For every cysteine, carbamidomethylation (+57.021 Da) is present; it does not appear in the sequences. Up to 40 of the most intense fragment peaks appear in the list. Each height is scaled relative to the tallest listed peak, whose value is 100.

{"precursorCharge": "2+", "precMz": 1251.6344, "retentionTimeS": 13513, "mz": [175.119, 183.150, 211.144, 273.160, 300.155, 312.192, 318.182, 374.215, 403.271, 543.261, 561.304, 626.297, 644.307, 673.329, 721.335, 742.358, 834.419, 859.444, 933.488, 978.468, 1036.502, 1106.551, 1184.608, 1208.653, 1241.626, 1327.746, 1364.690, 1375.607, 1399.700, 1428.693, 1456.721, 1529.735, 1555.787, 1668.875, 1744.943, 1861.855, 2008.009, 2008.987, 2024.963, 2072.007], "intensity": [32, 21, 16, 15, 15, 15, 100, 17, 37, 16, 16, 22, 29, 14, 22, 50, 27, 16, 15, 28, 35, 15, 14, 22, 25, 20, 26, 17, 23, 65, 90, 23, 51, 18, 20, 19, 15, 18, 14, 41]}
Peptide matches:
1) IGFIPITCATPIIM[+15.9949]SEPMGFYK | very likely, 90%
PTMs: oxidation on M14; Molecular formula: C116H180N24O31S3; Precursor mass error: +5.4 ppm; Bonds covered: 6 of 21; Residues the ladder does not order: I1-F3, P5-I6, T7-A9, P11-E16, P17-K22
Peak identities: 312.192 int PIT | 318.182 b3 | 374.215 int IIM[+15.9949] | 543.261 int PITCA | 644.307 int PITCAT | 742.358 y6 | 1036.502 y18²⁺ | 1364.690 y12-CH4SO | 1428.693 y12 | 1529.735 y13 | 1861.855 y16 | 2072.007 y18

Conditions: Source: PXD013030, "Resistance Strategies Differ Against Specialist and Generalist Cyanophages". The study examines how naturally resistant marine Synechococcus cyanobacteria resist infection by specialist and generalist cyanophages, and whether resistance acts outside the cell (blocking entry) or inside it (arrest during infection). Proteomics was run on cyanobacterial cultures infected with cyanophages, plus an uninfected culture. Sample details: organism: Synechococcus; treatment: cyanophage infection. The protein sample was treated with trypsin for digestion. Spectra were recorded on Q Exactive using HCD fragmentation.